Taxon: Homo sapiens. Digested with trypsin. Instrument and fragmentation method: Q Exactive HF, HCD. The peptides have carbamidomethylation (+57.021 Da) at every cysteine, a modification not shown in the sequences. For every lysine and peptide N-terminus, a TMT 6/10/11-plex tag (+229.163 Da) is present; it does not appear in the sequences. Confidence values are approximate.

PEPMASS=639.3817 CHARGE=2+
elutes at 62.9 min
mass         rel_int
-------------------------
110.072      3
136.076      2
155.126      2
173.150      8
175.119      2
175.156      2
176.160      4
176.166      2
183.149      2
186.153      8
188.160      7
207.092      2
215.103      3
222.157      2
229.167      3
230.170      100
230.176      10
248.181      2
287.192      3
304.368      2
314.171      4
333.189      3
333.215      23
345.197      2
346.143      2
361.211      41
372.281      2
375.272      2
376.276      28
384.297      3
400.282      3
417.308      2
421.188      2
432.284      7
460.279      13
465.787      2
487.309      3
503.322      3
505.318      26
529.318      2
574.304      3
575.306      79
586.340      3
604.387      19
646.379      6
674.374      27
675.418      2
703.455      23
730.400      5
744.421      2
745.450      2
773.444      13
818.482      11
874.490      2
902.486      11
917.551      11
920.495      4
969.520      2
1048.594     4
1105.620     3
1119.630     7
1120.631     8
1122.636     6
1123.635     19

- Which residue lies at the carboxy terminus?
  K = lysine.

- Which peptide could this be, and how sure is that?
  MVDVVEK
Confidence: firm, 99%

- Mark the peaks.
  whole tag 230.170
b3 575.306
b1 361.211
y1 376.276
b4 674.374
y2 505.318
a1 333.215
y4 703.455
y3 604.387
b5 773.444
b2 460.279
y6 917.551
b6 902.486
y5 818.482
a2 432.284
a4 646.379
int. VDV 314.171
int. VD 215.103
y2-H2O 487.309
a5 745.450
a6 874.490

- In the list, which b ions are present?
  b1, b2, b3, b4, b5 and b6.

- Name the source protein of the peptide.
  DNA replication licensing factor MCM7 (MCM7, P33993), residues 621 to 627.

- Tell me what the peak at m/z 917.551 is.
  m/z 917.551 represents y6, namely the last 6 residues (VDVVEK), charge 1+.